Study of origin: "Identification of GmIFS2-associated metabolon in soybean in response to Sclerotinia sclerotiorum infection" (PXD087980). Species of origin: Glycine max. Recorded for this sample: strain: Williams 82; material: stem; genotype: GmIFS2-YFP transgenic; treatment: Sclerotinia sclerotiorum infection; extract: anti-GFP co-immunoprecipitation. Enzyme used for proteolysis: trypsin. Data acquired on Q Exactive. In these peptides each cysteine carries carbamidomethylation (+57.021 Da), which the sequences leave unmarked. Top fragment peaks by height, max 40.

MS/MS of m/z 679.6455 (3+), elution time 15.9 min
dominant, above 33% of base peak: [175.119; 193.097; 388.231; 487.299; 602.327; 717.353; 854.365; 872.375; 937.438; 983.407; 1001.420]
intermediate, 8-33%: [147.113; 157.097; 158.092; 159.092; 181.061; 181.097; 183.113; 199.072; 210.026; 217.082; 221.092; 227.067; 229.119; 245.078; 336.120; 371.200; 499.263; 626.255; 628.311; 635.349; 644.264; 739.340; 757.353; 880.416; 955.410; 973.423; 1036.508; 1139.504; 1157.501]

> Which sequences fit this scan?
1. EDENRLDEVGYDDVGGVR (secure, 99%)

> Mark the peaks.
157.097 (int. VG); 158.092 (y1-NH3); 175.119 (y1); 193.097 (int. GY-CO); 217.082 (a2); 221.092 (int. GY); 227.067 (b2-H2O); 229.119 (int. LD); 245.078 (b2); 336.120 (int. GYD); 371.200 (y4-NH3); 388.231 (y4); 487.299 (y5); 499.263 (int. NRLD); 602.327 (y6); 626.255 (b5-H2O); 644.264 (b5); 717.353 (y7); 739.340 (b6-H2O); 757.353 (b6); 854.365 (b7-H2O); 872.375 (b7); 880.416 (y8); 937.438 (y9); 973.423 (a8); 983.407 (b8-H2O); 1001.420 (b8); 1036.508 (y10); 1139.504 (b10-H2O); 1157.501 (b10)